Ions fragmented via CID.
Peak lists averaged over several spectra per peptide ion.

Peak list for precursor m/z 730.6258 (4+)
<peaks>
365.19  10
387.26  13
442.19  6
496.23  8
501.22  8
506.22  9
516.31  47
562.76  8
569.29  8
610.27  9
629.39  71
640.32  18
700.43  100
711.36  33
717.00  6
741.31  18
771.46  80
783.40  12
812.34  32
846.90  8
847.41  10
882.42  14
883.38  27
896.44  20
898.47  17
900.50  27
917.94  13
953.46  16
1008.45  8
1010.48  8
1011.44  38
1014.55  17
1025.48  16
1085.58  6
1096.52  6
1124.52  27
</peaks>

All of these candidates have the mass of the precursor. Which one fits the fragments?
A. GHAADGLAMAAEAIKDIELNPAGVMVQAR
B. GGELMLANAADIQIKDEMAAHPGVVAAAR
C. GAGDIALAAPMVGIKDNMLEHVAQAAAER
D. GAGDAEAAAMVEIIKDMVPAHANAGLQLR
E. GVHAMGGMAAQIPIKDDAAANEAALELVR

Pick E, GVHAMGGMAAQIPIKDDAAANEAALELVR. The b and y ions that match come to 1 for A, 1 for B, 1 for C, 3 for D and 26 for E.

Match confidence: 99%
Marked peaks:
ion	m/z
y3	387.26
y4	516.31
y5	629.39
y6	700.43
y7	771.46
y8	900.50
y9	1014.55
y10	1085.58
y17 2+	898.47
b4	365.19
b5	496.23
b7	610.27
b8	741.31
b9	812.34
b10	883.38
b10 2+	442.19
b11	1011.44
b11 2+	506.22
b12	1124.52
b12 2+	562.76
b17 2+	846.90
b18 2+	882.42
b19 2+	917.94
b20 2+	953.46
b21 2+	1010.48
b22 3+	717.00
a12	1096.52
int. PIKDD	569.29
int. PIKDDA	640.32
b17 2+ M+1	847.41